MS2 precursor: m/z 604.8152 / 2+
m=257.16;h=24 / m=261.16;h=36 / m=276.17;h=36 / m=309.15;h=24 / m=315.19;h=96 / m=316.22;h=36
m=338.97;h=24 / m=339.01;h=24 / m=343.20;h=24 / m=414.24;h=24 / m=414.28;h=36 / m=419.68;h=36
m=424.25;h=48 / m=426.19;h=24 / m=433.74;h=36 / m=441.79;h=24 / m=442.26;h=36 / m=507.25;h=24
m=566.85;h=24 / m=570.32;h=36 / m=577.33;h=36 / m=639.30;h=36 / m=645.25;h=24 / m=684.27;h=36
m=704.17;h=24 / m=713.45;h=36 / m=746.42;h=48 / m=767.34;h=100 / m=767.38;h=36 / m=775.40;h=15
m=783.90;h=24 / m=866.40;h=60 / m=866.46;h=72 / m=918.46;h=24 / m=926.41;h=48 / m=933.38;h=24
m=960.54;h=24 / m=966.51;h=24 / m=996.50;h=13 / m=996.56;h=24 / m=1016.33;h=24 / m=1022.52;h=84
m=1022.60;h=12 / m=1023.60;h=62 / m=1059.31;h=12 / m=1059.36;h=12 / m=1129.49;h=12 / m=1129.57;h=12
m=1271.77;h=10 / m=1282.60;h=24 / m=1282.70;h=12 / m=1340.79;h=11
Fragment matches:
276.17  y2+
639.30  y5+
767.38  y6+
866.46  y7+
1022.52  y9+
343.20  b4+
442.26  b5+
570.32  b6+
424.25  b5-H2O+
414.28  a5+
Peptide: SVGVVQFDTTR
Probability: 99%
Formula: C52H85N15O18
Precursor mass error: -3.2 ppm
Matched intensity: 26%
Backbone bonds with an ion: 5 of 10
Species: Corchorus olitorius
Stretches of unproven order: S1-V2, G3-V4, F7-T9, T10-R11

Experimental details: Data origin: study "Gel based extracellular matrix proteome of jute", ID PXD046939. The sample was sourced from Corchorus olitorius. Sample details: strain: O-4; material: seedling. The protease here was trypsin. Instrument: TripleTOF 6600.